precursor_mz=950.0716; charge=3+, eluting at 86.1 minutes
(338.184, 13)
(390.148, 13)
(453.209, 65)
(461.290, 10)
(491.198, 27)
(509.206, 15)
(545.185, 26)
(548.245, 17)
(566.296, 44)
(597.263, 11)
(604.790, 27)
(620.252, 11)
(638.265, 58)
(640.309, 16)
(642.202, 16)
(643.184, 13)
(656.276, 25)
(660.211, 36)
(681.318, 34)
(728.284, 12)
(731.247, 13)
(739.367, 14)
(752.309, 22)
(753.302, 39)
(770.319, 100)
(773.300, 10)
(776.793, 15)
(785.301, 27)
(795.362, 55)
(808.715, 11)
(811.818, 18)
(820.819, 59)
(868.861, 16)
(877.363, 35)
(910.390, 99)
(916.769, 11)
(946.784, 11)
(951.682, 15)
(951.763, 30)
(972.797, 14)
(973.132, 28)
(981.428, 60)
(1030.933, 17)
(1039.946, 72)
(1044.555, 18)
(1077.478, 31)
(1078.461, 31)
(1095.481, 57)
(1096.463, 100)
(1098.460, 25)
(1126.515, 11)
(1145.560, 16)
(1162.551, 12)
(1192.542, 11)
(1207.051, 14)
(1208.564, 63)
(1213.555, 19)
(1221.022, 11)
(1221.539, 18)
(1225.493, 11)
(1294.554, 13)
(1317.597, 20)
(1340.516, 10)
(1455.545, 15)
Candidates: {"EMFTFNPDLIANDDEDADNDIDYR": "high"}
Theoretical neutral mass: 2847.1817 Da | Precursor error: +3.9 ppm | Intensity explained: 69% | Bonds covered: 19 of 23 | Order taken from the database: E1-M2, P7-L9, Y23-R24
Explained peaks:
y2 338.184
y3 453.209
y4 566.296
y5 681.318
y6 795.362
y7 910.390
y8 981.428
y9 1096.463
y10 1225.493
y11 1340.516
y12 1455.545
y12++ 728.284
y13++ 785.301
y14++ 820.819
y15++ 877.363
y18++ 1039.946
y21++ 1221.022
y22++ 1294.554
b4 509.206
b5 656.276
b6 770.319
b9 1095.481
b10 1208.564
y13-NH3++ 776.793
y14-H2O++ 811.818
y18-H2O++ 1030.933
b3-H2O 390.148
b4-H2O 491.198
b5-H2O 638.265
b6-H2O 752.309
b9-H2O 1077.478
b9-NH3 1078.461

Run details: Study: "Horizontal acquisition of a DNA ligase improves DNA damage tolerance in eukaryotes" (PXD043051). Sample organism: Adineta vaga. Experimental condition: material: whole animal soluble protein extract. Digest: trypsin. The mass spectrometer used for acquisition was timsTOF Pro.